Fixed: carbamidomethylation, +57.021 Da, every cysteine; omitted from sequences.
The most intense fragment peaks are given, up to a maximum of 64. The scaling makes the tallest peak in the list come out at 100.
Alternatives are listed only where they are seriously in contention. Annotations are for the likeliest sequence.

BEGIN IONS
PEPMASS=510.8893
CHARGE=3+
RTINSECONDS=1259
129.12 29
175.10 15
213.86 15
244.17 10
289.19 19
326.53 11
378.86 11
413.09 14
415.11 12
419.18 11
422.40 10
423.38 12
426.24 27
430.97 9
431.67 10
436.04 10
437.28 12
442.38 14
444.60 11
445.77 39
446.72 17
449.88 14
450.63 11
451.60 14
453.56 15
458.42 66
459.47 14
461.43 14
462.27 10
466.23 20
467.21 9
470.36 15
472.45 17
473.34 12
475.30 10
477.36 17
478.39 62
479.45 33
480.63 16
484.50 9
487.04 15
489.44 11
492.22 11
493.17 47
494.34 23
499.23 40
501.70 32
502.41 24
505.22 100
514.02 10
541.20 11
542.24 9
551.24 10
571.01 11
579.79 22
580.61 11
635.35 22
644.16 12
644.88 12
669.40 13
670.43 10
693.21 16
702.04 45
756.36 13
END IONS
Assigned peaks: 175.10 y1 +R, 289.19 y3 +GG, 426.24 y4 +H, 541.20 y5 +D, 669.40 y6 +Q, 756.36 y7 +S, 422.40 y8++ +S, 551.24 y12++, 579.79 y13++ +G, 702.04 y15++ +DE, 431.67 b10++, 244.17 b2 or b5++, 505.22 prec-H2O+++
Hits: {"KDEGGGGSSSQDHGGR": "99%"}
Mods: none | Residues whose order the peaks leave open: D2-E3, G5-S8

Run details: Proteolysis: trypsin. The technique used to fragment the peptides was HCD. Expect fragment mass errors of up to 0.5 m/z.